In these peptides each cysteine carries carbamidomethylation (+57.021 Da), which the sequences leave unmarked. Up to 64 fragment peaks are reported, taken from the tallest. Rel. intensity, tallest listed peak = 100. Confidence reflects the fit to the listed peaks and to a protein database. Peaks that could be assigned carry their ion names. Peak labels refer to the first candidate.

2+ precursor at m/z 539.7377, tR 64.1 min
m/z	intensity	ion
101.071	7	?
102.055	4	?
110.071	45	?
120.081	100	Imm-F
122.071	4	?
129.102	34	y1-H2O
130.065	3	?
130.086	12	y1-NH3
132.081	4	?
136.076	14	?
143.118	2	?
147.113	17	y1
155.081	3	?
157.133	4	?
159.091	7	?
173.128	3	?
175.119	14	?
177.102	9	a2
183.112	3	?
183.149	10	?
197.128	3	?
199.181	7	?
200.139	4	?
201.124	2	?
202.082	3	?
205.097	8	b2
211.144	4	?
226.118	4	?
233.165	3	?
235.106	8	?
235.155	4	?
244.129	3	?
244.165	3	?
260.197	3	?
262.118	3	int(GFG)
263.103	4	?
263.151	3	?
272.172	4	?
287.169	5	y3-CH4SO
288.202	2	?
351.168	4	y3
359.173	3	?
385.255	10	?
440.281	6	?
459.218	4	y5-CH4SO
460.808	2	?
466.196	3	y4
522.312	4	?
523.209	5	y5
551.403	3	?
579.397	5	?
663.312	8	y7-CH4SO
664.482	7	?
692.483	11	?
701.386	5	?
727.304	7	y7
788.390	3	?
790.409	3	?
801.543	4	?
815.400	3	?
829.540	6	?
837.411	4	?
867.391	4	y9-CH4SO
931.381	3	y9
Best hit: FGFGFGN(+0.98)GM(+15.99)K
Certainty: 0.90
PTMs: deamidation on N7 and oxidation on M9 | Chemical formula: C50H67N11O14S | Calculated mass: 1077.4590 Da | Precursor error: +1.7 ppm | Bonds covered: 7 of 9 | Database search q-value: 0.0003

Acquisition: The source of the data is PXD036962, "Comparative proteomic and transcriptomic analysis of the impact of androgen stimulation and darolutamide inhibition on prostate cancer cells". Sample from Homo sapiens. Recorded for this sample: strain: VCaP; material: prostate cancer cell line. The protease here was trypsin. Instrument: Q Exactive Plus; fragmentation: HCD.